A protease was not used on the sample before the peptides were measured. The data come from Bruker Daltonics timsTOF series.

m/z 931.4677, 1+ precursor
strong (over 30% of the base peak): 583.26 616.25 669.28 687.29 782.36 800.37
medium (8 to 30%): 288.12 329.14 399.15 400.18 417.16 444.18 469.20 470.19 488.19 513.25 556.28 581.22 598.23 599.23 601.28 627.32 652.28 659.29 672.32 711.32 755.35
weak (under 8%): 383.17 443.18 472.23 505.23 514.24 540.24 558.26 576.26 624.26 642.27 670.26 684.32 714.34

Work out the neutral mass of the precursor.
Result 930.460 Da; calc: (m/z − 1.00728) × 1.

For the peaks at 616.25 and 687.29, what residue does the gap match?
The distance between the peaks is 71.04, which fits the residue mass of alanine (A), 71.04.

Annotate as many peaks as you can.
b7 = 687.29 | b6 = 616.25 | b7-18 = 669.28 | b8 = 800.37 | b8-18 = 782.36 | b5 = 488.19 | b4 = 417.16 | AEAQ internal = 400.18 | b6-17 = 599.23 | b5-18 = 470.19 | b4-18 = 399.15 | a7 = 659.29 | b3 = 288.12 | b7-17 = 670.26

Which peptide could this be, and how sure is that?
* SEAEAQALL [99%]

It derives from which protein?
Glucosidase 2 subunit beta (PRKCSH, P14314), residues 249 to 257.

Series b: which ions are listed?
b3, b4, b5, b6, b7 and b8.

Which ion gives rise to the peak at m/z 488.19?
The ion b5 accounts for m/z 488.19: the first 5 residues (SEAEA), charge 1+.